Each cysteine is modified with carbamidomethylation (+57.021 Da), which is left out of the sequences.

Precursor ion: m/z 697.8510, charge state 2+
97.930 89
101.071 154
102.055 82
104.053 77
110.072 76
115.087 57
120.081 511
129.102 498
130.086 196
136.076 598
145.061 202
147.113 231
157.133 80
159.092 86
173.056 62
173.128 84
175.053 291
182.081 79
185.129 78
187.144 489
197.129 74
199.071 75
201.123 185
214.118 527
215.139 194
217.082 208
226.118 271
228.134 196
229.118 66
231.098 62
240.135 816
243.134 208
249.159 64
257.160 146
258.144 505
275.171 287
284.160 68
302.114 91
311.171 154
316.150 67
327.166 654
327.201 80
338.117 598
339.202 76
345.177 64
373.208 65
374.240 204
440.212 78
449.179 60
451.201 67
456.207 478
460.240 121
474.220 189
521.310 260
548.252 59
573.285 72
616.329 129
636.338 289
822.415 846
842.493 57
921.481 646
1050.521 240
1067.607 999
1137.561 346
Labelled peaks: 147.113: y1 +K, 275.171: y2 +Q, 374.240: y3 +V, 521.310: y4 +F, 636.338: y5 +D, 822.415: y6 +W, 921.481: y7 +V, 1050.521: y8 +E, 1137.561: y9 +S, 145.061: b1 +[Carbamyl]-T, 258.144: b2 +I, 345.177: b3 +S, 474.220: b4 +E, 573.285: b5 +V, 129.102: y1-H2O, 130.086: y1-NH3, 257.160: y2-H2O, 240.135: b2-H2O, 327.166: b3-H2O, 456.207: b4-H2O, 173.128: internal IS-CO, 199.071: internal SE-H2O, 201.123: internal IS, 217.082: internal SE, 228.134: internal VQ, 229.118: internal EV, 302.114: internal WD, 316.150: internal SEV, 449.179: internal WDF, 548.252: internal VWDF, 101.071: immonium Q, 102.055: immonium E, 120.081: immonium F, 159.092: immonium W
Interpretation: [Carbamyl]-TISEVWDFVQK (confidence 90%)
Matched intensity: 61%
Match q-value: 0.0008
Protein: Nucleophosmin (NEMVEDRAFT_v1g241784, A7RZK8)
Precursor neutral mass: 1393.687 Da

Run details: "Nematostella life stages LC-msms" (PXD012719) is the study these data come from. Derived from Nematostella vectensis. Protein cleavage by trypsin. What were the spectra measured on? Q Exactive. Fragment m/z values are singly charged equivalents where a charge could be assigned, and as recorded otherwise.